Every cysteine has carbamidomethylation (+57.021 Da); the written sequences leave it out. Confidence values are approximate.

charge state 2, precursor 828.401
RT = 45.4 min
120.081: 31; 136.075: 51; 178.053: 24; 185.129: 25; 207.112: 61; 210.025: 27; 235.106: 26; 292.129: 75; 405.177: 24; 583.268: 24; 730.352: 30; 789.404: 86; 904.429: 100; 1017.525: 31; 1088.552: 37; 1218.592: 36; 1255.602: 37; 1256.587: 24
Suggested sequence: AYGFEAIDGLQDGATK
Match confidence: 90%
Alternatives: none in contention
Modifications: none
Bond coverage: 6 of 15
From protein: Beta-glucosidase (RAM_38915, A0A9R0P4S3)
Location: 222-237
Order not fixed by the main ion series: A1-Y2, F4-E5, G9-K16
Peak identities: {"Imm-F": 120.081, "Imm-Y": 136.075, "internal AI": 185.129, "a2": 207.112, "b2": 235.106, "b3": 292.129, "internal GFEA": 405.177, "y8": 789.404, "y9": 904.429, "y10": 1017.525, "y11": 1088.552}

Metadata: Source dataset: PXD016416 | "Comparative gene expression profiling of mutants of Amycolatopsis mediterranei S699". The sample was obtained from Amycolatopsis mediterranei S699. Conditions of this sample: material: cells. Peptides were generated by digestion with trypsin. Mass spectrometer: Q Exactive.